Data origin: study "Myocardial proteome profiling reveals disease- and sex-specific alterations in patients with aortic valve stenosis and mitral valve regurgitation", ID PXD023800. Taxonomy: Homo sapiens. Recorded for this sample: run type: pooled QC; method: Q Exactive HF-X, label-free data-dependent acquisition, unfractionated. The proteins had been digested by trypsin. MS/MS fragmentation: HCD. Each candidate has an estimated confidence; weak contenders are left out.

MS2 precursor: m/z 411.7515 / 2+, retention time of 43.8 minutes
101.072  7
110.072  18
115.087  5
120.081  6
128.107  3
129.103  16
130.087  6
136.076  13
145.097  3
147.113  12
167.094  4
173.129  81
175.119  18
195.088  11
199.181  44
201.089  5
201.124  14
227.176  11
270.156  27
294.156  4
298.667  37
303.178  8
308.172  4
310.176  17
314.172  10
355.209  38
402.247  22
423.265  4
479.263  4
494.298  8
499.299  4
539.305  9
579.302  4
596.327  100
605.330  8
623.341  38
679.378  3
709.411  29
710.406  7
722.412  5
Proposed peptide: ILGHVQR
Match probability: 99%
Mods: none
Formula: C36H63N13O9
Calculated monoisotopic mass: 821.4872 Da
Precursor error: +1.5 ppm
Intensity explained: 59%
Cleavages seen: 6 of 6
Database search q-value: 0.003
Source protein: ATP-dependent 6-phosphofructokinase, platelet type (PFKP, Q01813)
Residues: 304-310
Protein's organism: Homo sapiens
Neutral mass: 821.488 Da
Specificity: one end was not made by the enzyme
Fragment ions: 175.119 (y1) | 303.178 (y2) | 402.247 (y3) | 539.305 (y4) | 270.156 (y4^2+) | 596.327 (y5) | 298.667 (y5^2+) | 709.411 (y6) | 355.209 (y6^2+) | 227.176 (b2) | 579.302 (y5-NH3) | 199.181 (a2) | 167.094 (internal-GH-CO) | 195.088 (internal-GH) | 294.156 (internal-GHV) | 308.172 (internal-LGH) | 101.072 (imm. Q) | 110.072 (imm. H)